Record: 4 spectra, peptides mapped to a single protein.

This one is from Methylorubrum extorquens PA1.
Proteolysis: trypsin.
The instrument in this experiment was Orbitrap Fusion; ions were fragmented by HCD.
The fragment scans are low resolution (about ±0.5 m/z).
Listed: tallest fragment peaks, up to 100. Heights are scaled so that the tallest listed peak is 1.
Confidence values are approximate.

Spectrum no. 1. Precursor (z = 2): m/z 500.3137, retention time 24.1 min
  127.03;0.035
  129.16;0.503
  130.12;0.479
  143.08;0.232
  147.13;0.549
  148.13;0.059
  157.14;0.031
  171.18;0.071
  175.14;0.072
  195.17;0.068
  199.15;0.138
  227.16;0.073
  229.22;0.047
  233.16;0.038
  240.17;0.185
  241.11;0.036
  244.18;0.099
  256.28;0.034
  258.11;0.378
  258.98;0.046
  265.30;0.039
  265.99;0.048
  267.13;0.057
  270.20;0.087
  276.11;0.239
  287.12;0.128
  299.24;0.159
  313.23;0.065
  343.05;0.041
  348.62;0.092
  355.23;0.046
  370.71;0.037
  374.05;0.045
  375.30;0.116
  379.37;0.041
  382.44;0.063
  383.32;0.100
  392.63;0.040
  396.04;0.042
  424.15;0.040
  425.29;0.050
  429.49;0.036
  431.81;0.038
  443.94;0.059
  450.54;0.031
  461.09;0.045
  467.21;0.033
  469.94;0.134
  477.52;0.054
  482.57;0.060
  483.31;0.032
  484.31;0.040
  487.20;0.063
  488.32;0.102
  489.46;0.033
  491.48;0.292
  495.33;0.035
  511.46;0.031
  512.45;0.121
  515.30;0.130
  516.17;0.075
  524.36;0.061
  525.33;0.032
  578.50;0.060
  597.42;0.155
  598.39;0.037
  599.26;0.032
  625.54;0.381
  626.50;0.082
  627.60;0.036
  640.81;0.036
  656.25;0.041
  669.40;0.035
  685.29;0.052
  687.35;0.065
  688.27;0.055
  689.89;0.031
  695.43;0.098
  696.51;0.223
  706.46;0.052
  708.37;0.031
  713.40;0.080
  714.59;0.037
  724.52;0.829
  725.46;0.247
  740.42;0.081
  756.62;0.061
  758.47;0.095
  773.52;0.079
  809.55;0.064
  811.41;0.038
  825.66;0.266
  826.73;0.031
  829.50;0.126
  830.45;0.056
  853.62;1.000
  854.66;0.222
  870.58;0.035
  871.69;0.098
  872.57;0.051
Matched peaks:
129.16	y1-H2O
147.13	y1
199.15	a2
227.16	b2
276.11	y2
375.30	y3
383.32	b3
488.32	y4
489.46	y4 M+1
491.48	precursor-H2O 2+
495.33	b4-NH3
512.45	b4
597.42	a5
625.54	b5
626.50	b5 M+1
696.51	a6
724.52	b6
725.46	b6 M+1
773.52	y6
853.62	b7
854.66	b7 M+1
First choice: IIREIVEK
Confidence: very strong

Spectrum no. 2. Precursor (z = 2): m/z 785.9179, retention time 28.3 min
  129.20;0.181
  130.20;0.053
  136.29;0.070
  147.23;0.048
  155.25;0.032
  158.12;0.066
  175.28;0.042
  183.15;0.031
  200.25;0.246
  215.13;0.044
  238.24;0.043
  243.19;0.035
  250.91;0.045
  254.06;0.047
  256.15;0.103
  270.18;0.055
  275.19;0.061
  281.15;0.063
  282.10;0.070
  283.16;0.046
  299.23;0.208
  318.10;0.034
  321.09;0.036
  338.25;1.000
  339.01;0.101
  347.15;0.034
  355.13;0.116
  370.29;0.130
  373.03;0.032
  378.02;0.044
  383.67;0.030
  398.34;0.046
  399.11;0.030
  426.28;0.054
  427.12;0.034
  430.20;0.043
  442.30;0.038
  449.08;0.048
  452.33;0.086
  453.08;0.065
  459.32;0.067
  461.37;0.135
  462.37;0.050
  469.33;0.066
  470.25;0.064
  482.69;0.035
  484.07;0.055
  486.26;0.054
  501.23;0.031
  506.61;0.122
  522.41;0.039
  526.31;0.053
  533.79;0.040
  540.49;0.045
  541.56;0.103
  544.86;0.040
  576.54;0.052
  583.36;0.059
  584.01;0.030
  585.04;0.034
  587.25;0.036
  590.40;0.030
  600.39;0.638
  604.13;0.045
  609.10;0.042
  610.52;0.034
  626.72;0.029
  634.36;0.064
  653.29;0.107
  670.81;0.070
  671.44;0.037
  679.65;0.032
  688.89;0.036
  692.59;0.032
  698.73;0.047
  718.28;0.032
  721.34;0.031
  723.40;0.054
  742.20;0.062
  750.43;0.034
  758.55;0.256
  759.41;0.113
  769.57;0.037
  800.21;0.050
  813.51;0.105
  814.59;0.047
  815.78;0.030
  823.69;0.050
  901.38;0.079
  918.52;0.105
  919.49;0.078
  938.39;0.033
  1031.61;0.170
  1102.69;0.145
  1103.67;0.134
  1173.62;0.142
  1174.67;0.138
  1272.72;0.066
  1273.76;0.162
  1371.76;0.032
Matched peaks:
129.20	y1-H2O
147.23	y1
183.15	b2-NH3
200.25	b2
275.19	y2
299.23	b3
370.29	a4
398.34	b4
452.33	b5-NH3
461.37	y4
462.37	y4 M+1
469.33	b5
522.41	b6-H2O
540.49	b6
590.40	y5
758.55	y7
759.41	y7 M+1
813.51	b8
814.59	b8 M+1
918.52	y8
919.49	y8 M+1
1031.61	y9
1102.69	y10
1173.62	y11
1272.72	y12
1371.76	y13
First choice: AKVVAALC(cam)PAEGEQK
Confidence: very strong

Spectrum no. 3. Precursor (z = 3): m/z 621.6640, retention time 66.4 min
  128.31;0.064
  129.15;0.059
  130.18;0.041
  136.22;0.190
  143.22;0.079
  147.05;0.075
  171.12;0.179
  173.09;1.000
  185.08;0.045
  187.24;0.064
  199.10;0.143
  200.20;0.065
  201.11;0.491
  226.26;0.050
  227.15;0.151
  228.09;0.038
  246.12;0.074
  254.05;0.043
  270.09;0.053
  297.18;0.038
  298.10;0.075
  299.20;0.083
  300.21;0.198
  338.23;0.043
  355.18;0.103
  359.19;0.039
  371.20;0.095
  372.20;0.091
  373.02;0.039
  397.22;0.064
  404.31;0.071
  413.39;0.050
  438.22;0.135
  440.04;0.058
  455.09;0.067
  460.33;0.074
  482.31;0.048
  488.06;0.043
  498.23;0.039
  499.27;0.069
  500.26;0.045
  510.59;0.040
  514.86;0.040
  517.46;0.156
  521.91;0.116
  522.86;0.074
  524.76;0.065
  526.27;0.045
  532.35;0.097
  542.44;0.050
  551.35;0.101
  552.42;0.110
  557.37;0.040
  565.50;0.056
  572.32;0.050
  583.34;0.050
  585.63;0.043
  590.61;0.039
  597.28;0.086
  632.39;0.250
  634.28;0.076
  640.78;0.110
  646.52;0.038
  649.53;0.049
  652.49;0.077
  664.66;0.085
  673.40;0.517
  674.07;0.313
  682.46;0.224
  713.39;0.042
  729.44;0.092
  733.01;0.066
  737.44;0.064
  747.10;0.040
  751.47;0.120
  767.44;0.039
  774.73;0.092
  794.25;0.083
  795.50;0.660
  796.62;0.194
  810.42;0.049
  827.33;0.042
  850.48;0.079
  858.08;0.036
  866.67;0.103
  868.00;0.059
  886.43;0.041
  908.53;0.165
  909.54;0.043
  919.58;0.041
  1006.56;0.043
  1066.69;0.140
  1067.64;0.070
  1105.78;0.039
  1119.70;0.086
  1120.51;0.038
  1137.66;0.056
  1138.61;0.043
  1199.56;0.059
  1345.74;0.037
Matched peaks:
136.22	imm(Y)
147.05	y1
173.09	a2
201.11	b2
246.12	y2
299.20	b6 2+
300.21	b3
371.20	b4
460.33	y4
482.31	b5-H2O
517.46	y5
597.28	b6
632.39	y6
674.07	b13 2+
682.46	y13 2+
747.10	y14 2+
795.50	y7
796.62	y7 M+1
908.53	y8
909.54	y8 M+1
1066.69	y10
1067.64	y10 M+1
1137.66	y11
1138.61	y11 M+1
1345.74	y13-H2O
First choice: SIVAEPEAGTIYDGTIVK
Confidence: very strong

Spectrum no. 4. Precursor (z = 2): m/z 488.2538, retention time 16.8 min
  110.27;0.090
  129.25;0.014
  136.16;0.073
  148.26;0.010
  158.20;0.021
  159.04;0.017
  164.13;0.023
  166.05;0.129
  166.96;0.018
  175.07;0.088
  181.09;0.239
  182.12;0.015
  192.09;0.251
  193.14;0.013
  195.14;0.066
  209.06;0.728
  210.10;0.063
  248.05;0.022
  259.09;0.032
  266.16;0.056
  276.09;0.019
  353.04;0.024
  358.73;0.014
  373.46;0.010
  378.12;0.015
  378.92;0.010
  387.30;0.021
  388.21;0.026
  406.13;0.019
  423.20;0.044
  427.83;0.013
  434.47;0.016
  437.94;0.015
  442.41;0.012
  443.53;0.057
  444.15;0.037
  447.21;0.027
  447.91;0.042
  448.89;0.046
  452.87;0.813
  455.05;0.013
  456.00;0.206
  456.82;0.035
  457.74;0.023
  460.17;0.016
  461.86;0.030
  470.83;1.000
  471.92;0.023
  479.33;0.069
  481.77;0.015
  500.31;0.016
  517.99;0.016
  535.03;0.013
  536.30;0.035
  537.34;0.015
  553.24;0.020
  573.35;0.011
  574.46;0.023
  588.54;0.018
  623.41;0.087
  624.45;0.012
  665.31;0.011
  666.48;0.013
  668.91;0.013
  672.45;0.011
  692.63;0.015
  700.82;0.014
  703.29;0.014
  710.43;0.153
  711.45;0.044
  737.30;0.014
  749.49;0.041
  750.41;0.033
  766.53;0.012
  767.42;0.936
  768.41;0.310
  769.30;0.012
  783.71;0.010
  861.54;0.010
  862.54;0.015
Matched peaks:
110.27	imm(H)
158.20	y1-NH3
175.07	y1
181.09	a2
192.09	b2-NH3
209.06	b2
248.05	b3-H2O
259.09	y2-NH3
266.16	b3
353.04	b4
452.87	y8 2+
479.33	precursor-H2O 2+
536.30	y4
537.34	y4 M+1
553.24	b6
623.41	y5
624.45	y5 M+1
710.43	y6
711.45	y6 M+1
749.49	y7-H2O
767.42	y7
768.41	y7 M+1
First choice: AHGSSLFTR
Confidence: very strong

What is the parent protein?
Polyribonucleotide nucleotidyltransferase (pnp, A9W8P8).

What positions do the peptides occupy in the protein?
AKVVAALCPAEGEQK (274-288), AHGSSLFTR (338-346), IIREIVEK (576-583), SIVAEPEAGTIYDGTIVK (615-632).

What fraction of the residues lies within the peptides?
Together they cover 50 out of 745 residues (7%).